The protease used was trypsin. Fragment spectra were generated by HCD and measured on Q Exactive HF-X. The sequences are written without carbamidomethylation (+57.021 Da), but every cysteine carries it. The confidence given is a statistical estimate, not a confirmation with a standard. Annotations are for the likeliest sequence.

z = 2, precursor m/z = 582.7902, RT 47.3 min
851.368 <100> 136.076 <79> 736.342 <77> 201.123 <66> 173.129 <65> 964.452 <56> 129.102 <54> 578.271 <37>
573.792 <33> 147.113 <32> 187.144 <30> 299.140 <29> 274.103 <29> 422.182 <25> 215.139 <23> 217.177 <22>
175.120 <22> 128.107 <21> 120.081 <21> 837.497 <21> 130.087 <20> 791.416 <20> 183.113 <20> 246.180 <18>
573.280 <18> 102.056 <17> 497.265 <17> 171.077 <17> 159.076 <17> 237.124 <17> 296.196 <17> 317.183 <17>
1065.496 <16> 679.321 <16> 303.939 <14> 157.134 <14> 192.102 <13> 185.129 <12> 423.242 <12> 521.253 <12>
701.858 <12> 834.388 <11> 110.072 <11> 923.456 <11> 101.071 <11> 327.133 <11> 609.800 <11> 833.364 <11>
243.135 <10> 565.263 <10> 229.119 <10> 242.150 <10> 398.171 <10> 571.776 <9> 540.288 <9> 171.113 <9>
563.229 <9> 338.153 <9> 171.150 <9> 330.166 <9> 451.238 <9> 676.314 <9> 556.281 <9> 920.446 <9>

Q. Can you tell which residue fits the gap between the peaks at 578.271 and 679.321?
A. Delta = 101.050; match: threonine (T) (residue mass 101.048).

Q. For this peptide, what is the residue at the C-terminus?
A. Arginine, written R.

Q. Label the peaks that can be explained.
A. y1 +R = 175.120, y3 +SC = 422.182, y4 +V = 521.253, y5 +G = 578.271, y6 +T = 679.321, y7 +G = 736.342, y8 +D = 851.368, y9 +I = 964.452, y10 +T = 1065.496, b2 +VT = 201.123, y8-18 = 833.364, b2-18 = 183.113, b3-18 = 296.196, a2 = 173.129, internal GT = 159.076, internal TI-28 = 187.144, internal TI = 215.139, internal ID = 229.119, internal DGT = 274.103, internal TID = 330.166

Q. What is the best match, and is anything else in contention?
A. VTIDGTGVSCR (prob. 99%)

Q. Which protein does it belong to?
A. Tensin-2 (Tns2, Q8CGB6), residues 51 to 61.

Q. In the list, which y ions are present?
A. y1, y3, y4, y5, y6, y7, y8, y9 and y10.

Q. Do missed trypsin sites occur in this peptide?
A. No missed cleavages.

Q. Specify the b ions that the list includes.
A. b2.